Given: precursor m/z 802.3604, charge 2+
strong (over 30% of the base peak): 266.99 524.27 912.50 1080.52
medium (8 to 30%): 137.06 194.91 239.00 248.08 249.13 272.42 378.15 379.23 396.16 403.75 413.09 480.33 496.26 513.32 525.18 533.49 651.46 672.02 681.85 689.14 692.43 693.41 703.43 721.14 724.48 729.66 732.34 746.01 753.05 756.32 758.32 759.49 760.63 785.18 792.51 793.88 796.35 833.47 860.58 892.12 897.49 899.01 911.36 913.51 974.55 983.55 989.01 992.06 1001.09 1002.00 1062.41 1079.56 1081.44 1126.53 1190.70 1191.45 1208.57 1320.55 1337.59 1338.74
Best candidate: HEEQPAPGYDTHGR(+10.01), high, 99%
PTMs: a heavy SILAC label on R14
Calculated mass: 1602.7051 Da
Precursor mass error: +0.7 ppm
Share of listed intensity explained: 50%
Backbone bonds with an ion: 8 of 13
Organism: Homo sapiens
Stretches of unproven order: H1-E2, P7-G8, Y9-D10, H12-R14
Assigned peaks:
249.13 → b2-18
266.99 → b2
378.15 → b3-18
379.23 → y3
396.16 → b3
480.33 → y4
496.26 → a4
524.27 → b4
525.18 → b4 13C
692.43 → b6
693.41 → b6 13C
758.32 → y6
912.50 → y8
913.51 → y8 13C
983.55 → y9
1080.52 → y10
1081.44 → y10 13C
1208.57 → y11
1320.55 → y12-17
1337.59 → y12
1338.74 → y12 13C

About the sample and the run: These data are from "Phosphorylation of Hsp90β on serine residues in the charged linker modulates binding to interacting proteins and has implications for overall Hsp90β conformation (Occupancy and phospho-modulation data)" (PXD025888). Derived from Homo sapiens. Source instrument: Orbitrap Fusion. Low-resolution MS/MS; allow 0.5 m/z on fragment masses.